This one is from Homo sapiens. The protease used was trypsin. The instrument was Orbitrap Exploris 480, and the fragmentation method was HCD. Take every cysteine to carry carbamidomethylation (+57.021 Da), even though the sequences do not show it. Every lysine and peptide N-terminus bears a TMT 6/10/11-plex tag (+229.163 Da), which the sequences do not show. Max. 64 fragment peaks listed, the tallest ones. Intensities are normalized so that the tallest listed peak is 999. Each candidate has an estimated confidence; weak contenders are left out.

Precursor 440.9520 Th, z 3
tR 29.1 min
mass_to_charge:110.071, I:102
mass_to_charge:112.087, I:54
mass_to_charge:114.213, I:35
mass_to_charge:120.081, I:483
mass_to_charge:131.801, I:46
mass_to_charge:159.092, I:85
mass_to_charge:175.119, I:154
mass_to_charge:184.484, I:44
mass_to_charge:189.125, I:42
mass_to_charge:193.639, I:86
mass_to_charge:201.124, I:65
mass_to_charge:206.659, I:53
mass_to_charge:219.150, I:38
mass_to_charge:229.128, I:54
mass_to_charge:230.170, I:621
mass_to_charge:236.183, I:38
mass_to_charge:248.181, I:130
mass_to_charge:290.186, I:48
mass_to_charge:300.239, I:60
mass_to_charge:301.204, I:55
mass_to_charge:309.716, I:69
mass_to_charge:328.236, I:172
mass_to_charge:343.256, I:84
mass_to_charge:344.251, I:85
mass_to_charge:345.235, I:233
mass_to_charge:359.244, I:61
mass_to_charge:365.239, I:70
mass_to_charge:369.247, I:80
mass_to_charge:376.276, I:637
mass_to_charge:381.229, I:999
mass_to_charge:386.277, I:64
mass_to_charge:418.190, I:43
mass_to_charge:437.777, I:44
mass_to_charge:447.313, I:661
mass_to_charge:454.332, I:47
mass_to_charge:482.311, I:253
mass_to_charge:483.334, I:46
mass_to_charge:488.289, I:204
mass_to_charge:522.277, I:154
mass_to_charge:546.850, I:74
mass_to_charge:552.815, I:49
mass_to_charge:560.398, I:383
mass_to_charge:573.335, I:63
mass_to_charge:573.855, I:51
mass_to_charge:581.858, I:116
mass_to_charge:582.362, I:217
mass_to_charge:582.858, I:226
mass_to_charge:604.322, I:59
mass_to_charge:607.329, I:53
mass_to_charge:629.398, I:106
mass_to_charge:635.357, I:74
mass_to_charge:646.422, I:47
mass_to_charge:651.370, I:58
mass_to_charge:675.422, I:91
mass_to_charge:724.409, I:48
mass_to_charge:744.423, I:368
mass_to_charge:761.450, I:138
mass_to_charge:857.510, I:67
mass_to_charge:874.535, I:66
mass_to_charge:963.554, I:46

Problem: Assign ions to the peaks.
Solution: [(376.276, "y_1 +K"), (447.313, "y_2 +A"), (560.398, "y_3 +L"), (675.422, "y_4 +D"), (193.639, "b_1^2+ +R"), (646.422, "b_3 +IF"), (761.450, "b_4 +D"), (381.229, "b_4^2+"), (874.535, "b_5 +L"), (629.398, "b_3-NH3"), (744.423, "b_4-NH3"), (857.510, "b_5-NH3"), (112.087, "R-NH3 immonium"), (120.081, "F immonium"), (230.170, "whole tag")]

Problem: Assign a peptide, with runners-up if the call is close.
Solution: RIFDLAK
Confidence: confident, 98%

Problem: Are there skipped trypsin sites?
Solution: Number missed: 1, directly after R1.